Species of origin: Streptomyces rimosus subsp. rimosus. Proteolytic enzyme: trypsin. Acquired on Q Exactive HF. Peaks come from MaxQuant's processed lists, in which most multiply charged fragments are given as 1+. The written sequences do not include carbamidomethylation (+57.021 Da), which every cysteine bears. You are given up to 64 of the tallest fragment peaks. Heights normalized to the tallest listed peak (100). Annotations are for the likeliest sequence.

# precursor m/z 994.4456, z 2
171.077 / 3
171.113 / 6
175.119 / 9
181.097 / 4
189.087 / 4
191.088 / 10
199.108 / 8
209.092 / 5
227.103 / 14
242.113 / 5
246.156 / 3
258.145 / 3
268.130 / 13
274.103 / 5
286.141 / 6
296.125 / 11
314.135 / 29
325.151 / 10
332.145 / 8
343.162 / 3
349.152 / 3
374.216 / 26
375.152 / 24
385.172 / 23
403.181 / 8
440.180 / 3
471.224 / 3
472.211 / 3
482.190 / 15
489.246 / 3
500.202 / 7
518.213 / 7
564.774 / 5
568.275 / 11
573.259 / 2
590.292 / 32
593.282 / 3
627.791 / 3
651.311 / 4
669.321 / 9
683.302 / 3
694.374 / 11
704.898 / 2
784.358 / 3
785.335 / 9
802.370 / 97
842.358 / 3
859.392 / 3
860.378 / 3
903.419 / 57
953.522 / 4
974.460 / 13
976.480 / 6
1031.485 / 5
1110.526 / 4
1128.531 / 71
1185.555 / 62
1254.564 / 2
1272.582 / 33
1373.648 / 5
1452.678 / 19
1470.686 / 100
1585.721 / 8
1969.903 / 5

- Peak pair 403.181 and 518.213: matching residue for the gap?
  Delta = 115.032; match: aspartate (D) (residue mass 115.027).

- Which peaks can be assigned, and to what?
  y1 175.119
y2 246.156
y3 374.216
y4 489.246
y5 590.292
y7 802.370
y8 903.419
y9 974.460
y10 1031.485
y11 1128.531
y11(2+) 564.774
y12 1185.555
y12(2+) 593.282
y13 1272.582
y14 1373.648
y15 1470.686
y16 1585.721
b3 332.145
b4 403.181
b5 518.213
b9 860.378
y4-H2O 471.224
y4-NH3 472.211
y5-NH3 573.259
y7-H2O 784.358
y11-H2O 1110.526
y13-H2O 1254.564
y13-H2O(2+) 627.791
y15-H2O 1452.678
b2-H2O 227.103
b3-H2O 314.135
b4-H2O 385.172
b5-H2O 500.202
b8-H2O 785.335
b9-H2O 842.358
int(TS-H2O) 171.077
int(PT-CO) 171.113
int(PT-H2O) 181.097
int(TS) 189.087
int(PT) 199.108
int(SGP) 242.113
int(PTS-H2O) 268.130
int(SAD) 274.103
int(PTS) 286.141
int(PTSG) 343.162
int(TSAD) 375.152

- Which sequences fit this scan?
  (ac)-TTSADPTSGPGATPDTDQAR (99%)

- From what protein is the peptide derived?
  Major membrane protein I (mmpI3, A0ABY3YTV6), residues 2 to 21.

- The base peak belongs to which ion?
  Peak at m/z 1470.686, assigned y15: the last 15 residues (PTSGPGATPDTDQAR), charge 1+.